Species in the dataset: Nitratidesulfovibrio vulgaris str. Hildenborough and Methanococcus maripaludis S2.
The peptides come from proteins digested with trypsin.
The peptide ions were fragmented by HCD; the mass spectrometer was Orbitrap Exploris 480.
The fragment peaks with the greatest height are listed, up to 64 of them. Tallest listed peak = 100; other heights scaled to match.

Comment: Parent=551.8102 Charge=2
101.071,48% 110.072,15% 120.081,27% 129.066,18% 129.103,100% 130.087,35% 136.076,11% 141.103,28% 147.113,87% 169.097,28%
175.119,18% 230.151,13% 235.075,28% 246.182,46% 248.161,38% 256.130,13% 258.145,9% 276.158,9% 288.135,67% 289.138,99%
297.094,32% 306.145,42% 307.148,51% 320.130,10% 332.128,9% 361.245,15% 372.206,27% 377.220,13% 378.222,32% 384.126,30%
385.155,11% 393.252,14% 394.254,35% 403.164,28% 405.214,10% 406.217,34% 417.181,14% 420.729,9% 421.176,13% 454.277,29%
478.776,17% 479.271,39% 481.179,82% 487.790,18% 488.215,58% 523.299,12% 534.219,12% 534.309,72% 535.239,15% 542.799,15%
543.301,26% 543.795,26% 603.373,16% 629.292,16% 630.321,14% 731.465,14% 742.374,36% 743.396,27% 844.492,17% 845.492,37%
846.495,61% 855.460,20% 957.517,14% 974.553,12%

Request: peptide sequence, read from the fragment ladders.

Since the precursor at m/z 551.8102 has charge 2+, its neutral mass is 1101.606 Da.

From a start of water plus a proton (19.018), the y ions read from the C-terminal end:
y1 147.113: +128.095 = K
y2 248.161: +101.048 = T
y3 361.245: +113.084 = L/I
y5 603.373: +242.128 = a gap that may be E + L/I, or K + N (this step gives no order)
y6 731.465: +128.092 = K
y7 846.495: +115.030 = D
y8 974.553: +128.058 = Q
Taking the last y ion from MH+ leaves 128.06 = a gap that may be Q, or A + G (this step gives no order)

We read the b series from the N-terminus, starting from a proton (1.007):
b? 129.066: +128.059 = a gap that may be Q, or A + G (this step gives no order)
b? 629.292: +500.226 = a gap, left open
b? 742.374: +113.082 = L/I
b? 855.460: +113.086 = L/I
Subtract the last b ion from the whole peptide (MH+, less water): 229.14 = a gap that may be K + T (this step gives no order)

Across the two ladders, b 629.292 to the complement of y 603.373: 129.04 = E

Reading, N- to C-terminus: {128.059}QDKELLTK (unresolved stretches are given as masses). Leu and Ile weigh the same, so both are written L.

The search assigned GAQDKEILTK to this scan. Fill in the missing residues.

GA weighs 128.059, for the gap of 128.059.
Total: 1101.603 Da calculated, 1101.606 Da from the precursor.

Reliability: 0.99
Interpreted peaks:
mz,ion
101.07,a2
129.07,b2
129.10,y1-H2O
130.09,y1-NH3
147.11,y1
230.15,y2-H2O
248.16,y2
306.15,b6-H2O++
361.25,y3
478.78,y8-H2O++
479.27,y8-NH3++
523.30,y9++
542.80,p-H2O++
543.30,p-NH3++
603.37,y5
629.29,b6
731.47,y6
742.37,b7
846.50,y7
855.46,b8
974.55,y8